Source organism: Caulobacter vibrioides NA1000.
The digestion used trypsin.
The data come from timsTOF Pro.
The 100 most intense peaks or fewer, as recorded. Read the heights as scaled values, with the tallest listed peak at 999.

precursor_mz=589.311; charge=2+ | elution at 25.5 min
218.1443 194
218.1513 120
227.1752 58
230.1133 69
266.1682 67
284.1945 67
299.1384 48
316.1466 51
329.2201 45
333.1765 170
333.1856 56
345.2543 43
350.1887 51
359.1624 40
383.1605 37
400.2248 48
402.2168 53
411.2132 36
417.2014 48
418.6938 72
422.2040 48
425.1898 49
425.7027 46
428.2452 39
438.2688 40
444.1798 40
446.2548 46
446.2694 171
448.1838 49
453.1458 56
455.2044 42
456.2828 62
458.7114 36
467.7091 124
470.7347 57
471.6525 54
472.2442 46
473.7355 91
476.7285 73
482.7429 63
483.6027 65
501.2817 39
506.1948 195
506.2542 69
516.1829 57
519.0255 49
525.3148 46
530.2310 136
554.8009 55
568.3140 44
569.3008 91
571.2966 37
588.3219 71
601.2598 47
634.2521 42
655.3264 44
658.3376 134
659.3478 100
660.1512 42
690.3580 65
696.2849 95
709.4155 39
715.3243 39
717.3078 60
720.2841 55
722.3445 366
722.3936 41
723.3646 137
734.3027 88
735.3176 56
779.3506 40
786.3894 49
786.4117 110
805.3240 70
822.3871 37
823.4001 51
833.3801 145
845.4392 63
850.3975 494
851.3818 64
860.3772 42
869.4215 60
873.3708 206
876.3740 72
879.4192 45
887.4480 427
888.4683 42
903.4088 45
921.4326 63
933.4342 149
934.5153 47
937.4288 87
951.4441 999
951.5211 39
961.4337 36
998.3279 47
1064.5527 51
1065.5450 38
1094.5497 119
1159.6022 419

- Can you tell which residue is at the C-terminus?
  Lysine [K].

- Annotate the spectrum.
  y2: 218.1513
y3: 333.1765
y4: 446.2548
y6: 722.3445
y7: 850.3975
y7^2: 425.7027
y8: 951.4441
b2: 227.1752
b4: 456.2828
b7: 845.4392
y3-NH3: 316.1466
y4-H2O: 428.2452
y6-CH4SO: 658.3376
y7-NH3: 833.3801
y8-CH4SO: 887.4480
y8-H2O: 933.4342
y8-NH3^2: 467.7091
b4-H2O: 438.2688
b6-NH3: 715.3243
internal-TQEM(ox): 506.1948

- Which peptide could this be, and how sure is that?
  1. LITQEM(ox)LDAK (confidence 99%)

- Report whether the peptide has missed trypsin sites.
  Zero.

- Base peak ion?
  m/z 951.4441 is labelled y8, which refers to the last 8 residues (TQEMLDAK), charge 1+.

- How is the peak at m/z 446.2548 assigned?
  m/z 446.2548 represents y4, namely the last 4 residues (LDAK), charge 1+.